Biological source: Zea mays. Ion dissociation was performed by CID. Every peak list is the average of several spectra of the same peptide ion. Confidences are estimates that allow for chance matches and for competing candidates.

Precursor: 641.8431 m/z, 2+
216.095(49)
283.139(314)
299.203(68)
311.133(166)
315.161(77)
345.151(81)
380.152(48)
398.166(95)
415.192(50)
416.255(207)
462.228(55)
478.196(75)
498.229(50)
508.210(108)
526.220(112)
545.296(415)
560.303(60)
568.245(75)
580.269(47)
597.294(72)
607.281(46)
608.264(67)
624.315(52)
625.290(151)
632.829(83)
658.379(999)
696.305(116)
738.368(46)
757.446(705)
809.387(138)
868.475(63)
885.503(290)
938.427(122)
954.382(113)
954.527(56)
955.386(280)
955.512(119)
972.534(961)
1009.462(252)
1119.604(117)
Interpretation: YFSQVIEGALR, very strong
Modifications: none; Monoisotopic mass: 1281.6717 Da; Share of listed intensity explained: 79%; Bond coverage: 7 of 10; Order not fixed by the main ion series: G8-R11
Peak identities: y4+ 416.255 | y5+ +E 545.296 | y6+ +I 658.379 | y7+ +V 757.446 | y8+ +Q 885.503 | y9+ +S 972.534 | y10+ +F 1119.604 | y10++ 560.303 | b2+ +YF 311.133 | b3+ +S 398.166 | b4+ +Q 526.220 | b5+ +V 625.290 | b6+ +I 738.368 | y8-NH3+ 868.475 | y9-H2O+ 954.527 | y9-NH3+ 955.512 | b3-H2O+ 380.152 | b4-H2O+ 508.210 | b5-H2O+ 607.281 | b5-NH3+ 608.264 | a2+ 283.139 | a4+ 498.229 | a5+ 597.294 | parent-H2O++ 632.829 | int SQ 216.095 | int SQV 315.161 | int FSQV 462.228